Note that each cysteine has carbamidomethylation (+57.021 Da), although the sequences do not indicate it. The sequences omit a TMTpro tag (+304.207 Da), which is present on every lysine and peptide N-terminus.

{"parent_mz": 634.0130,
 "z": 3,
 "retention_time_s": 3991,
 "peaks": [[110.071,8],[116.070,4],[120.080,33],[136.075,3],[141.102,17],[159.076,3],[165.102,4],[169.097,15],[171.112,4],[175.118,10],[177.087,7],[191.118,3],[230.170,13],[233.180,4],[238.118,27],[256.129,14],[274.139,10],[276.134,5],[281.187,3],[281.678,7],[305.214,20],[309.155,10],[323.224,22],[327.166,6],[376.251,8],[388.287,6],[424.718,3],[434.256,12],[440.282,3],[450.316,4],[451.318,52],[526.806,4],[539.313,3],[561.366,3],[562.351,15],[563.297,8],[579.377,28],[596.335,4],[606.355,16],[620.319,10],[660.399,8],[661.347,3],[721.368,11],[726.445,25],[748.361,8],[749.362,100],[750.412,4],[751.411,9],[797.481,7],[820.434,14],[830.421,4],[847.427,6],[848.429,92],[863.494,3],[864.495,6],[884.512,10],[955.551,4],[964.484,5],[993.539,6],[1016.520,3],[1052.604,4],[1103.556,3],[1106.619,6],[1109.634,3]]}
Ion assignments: 451.318 y1 | 579.377 y2 | 726.445 y3 | 797.481 y4 | 884.512 y5 | 955.551 y6 | 1052.604 y7 | 526.806 y7 2+ | 434.256 b1 | 563.297 b2 | 620.319 b3 | 749.362 b4 | 848.429 b5 | 1016.520 b7 | 1103.556 b8 | 561.366 y2-H2O | 562.351 y2-NH3 | 281.678 y2-NH3 2+ | 830.421 b5-H2O | 721.368 a4 | 820.434 a5 | 141.102 internal-PA-CO | 159.076 internal-AS | 169.097 internal-PA | 238.118 internal-PAS-H2O | 256.129 internal-PAS | 276.134 internal-FQ | 327.166 internal-PASA | 120.080 immonium F | 305.214 cleaved tag
ID: EEGEVPASAFQK, probability 0.99
Modified residues: only the fixed ones
Explained intensity: 72%
Bonds covered: 11 of 11
Protein match: Caveolae-associated protein 3 (CAVIN3, Q969G5)
Residues: 129-140
Order taken from the database: none

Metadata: The analysed material came from Homo sapiens. The digestion used trypsin. Precursors were fragmented using HCD; instrument: Orbitrap Exploris 480.